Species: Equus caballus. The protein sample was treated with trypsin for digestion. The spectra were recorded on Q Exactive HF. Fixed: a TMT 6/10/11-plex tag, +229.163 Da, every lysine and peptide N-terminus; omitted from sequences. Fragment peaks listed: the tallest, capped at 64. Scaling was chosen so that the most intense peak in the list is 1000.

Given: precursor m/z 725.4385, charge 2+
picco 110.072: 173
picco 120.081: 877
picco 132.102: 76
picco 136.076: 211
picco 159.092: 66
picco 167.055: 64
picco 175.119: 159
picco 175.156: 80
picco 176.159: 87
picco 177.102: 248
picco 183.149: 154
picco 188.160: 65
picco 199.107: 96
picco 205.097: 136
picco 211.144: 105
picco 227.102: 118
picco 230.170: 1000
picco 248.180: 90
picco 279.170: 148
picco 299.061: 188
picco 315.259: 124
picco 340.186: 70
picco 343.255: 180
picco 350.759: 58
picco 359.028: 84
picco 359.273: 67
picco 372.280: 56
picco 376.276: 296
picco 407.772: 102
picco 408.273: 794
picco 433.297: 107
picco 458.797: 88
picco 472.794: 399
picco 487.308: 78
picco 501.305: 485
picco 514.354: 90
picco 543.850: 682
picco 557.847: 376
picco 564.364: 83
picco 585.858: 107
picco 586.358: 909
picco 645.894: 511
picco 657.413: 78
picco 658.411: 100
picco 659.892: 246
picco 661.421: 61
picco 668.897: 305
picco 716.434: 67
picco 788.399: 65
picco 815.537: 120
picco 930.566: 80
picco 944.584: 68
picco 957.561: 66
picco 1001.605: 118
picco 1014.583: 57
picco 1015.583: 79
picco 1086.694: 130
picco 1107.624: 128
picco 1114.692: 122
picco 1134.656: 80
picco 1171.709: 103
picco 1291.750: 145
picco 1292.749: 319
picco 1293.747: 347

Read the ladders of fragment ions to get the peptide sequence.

For the precursor at m/z 725.4385 in charge state 2+, the neutral mass is 1448.862 Da.

The y series goes from the C-terminus, and its starting value is water plus a proton (19.018):
y1 132.102: +113.084 = L/I
y2 279.170: +147.068 = F
y(n) 1107.624: +828.454 = an open gap
Spacing between the final y ion and MH+: 342.25 = L/I with the terminal +229.16

Reading the b ions from the N-terminus, with a proton (1.007) as the start:
b1 343.255: +342.248 = L/I with the terminal +229.16
b3 815.537: +472.282 = possibly D + K(+229.16)
b4 944.584: +129.047 = E
b5 1001.605: +57.021 = G
b6 1114.692: +113.087 = L/I
b7 1171.709: +57.017 = G
From: last b ion; to: whole peptide (MH+ - H2O); difference: 260.15 = possibly F + L/I

Combined: L<gap 472.282>EGLGFL. These steps give only the mass of each gap. L stands for leucine or isoleucine, which have the same mass.

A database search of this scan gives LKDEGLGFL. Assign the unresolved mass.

K[+229.1629]D weighs 472.285, for the gap of 472.282.
Its calculated mass is 1448.864 Da, and the precursor gives 1448.862.

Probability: 99%
Assignments: 120.081 -> immonium F, 132.102 -> y1, 230.170 -> whole tag, 279.170 -> y2, 315.259 -> a1, 343.255 -> b1, 472.794 -> b4++, 501.305 -> b5++, 557.847 -> b6++, 586.358 -> b7++, 659.892 -> b8++, 716.434 -> prec-H2O++, 815.537 -> b3, 944.584 -> b4, 1001.605 -> b5, 1086.694 -> a6, 1107.624 -> y8, 1114.692 -> b6, 1171.709 -> b7